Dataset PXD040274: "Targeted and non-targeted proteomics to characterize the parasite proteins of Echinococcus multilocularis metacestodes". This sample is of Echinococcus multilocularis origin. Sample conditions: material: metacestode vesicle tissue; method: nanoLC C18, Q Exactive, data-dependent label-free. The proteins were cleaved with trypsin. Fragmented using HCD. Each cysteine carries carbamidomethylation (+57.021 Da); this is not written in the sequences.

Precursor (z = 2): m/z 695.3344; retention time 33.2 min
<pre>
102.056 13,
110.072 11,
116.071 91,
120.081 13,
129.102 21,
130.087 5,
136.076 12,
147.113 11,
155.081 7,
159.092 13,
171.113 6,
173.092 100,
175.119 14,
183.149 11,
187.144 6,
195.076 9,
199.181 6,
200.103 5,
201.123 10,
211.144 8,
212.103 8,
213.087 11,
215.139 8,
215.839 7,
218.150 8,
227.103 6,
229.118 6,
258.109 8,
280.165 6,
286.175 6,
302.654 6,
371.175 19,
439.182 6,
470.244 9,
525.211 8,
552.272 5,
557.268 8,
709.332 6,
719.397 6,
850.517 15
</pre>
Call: ETEPLCVSSTLGP (highly likely, 90%)
Modifications: only the fixed ones | Molecular formula: C58H96N14O23S | Theoretical neutral mass: 1388.6493 Da | Mass error: +3.5 ppm | Matched intensity: 59% | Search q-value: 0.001 | Neutral mass: 1388.654 Da | Order taken from the database: E1-T10
Labelled peaks: 116.071 (y1); 173.092 (y2); 286.175 (y3); 155.081 (y2-H2O); 213.087 (b2-H2O); 439.182 (b4-H2O); 552.272 (b5-H2O); 102.056 (a1); 171.113 (internal LG); 183.149 (internal PL-CO); 187.144 (internal TL-CO); 211.144 (internal PL); 215.139 (internal TL); 227.103 (internal EP); 371.175 (internal PLC); 470.244 (internal PLCV)